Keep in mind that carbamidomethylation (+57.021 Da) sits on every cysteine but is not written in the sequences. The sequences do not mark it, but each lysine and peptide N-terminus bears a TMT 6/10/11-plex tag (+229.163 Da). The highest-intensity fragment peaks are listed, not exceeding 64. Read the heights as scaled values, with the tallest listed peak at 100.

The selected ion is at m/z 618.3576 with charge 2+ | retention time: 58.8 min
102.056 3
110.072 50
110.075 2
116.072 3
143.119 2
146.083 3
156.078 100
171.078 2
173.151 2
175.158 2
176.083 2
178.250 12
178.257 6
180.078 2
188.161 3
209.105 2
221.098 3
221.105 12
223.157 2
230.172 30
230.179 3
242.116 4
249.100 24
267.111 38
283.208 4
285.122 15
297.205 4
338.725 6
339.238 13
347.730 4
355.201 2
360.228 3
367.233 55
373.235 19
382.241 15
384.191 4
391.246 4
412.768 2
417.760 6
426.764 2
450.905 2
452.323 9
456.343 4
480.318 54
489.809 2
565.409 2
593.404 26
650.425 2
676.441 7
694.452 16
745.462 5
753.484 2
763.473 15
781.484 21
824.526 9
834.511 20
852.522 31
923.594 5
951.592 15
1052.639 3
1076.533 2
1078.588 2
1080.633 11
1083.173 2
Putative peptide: HIITSAVEH
Confidence: 99%
PTMs: only the fixed ones
Chemical formula: C52[13C]4H91N14[15N]O16
Calculated monoisotopic mass: 1234.6873 Da
Protein: Cysteine desulfurase IscS (iscS, B8FQR1)
Protein positions: 92-100
Species: Desulfitobacterium hafniense
Peaks accounted for: y1 +H at 156.078, y2 +E at 285.122, y3 +V at 384.191, b1 +H at 367.233, b2 +I at 480.318, b3 +I at 593.404, b4 +T at 694.452, b4^2 at 347.730, b5 +S at 781.484, b5^2 at 391.246, b6 +A at 852.522, b6^2 at 426.764, b7 +V at 951.592, b8 +E at 1080.633, y2-H2O at 267.111, b4-H2O at 676.441, b4-H2O^2 at 338.725, b5-H2O at 763.473, b5-H2O^2 at 382.241, b6-H2O at 834.511, b6-H2O^2 at 417.760, a1 at 339.238, a2 at 452.323, a3 at 565.409, a5 at 753.484, a6 at 824.526, a7 at 923.594, a8 at 1052.639, E immonium at 102.056, H immonium at 110.072, cleaved tag at 230.172

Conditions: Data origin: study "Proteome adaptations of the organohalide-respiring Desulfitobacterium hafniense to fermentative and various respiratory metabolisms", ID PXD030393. The biological material was derived from Desulfitobacterium hafniense DCB-2. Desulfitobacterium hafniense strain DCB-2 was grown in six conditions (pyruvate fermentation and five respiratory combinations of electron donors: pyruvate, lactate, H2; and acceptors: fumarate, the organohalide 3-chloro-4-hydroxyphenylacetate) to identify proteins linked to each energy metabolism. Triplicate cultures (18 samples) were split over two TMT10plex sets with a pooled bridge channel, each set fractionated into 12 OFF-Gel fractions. Conditions of this sample: strain: DCB-2; material: cells; extract: OFF-Gel peptide fraction; fraction: 08. Protease: trypsin. Which instrument and fragmentation? Orbitrap Fusion Lumos and HCD.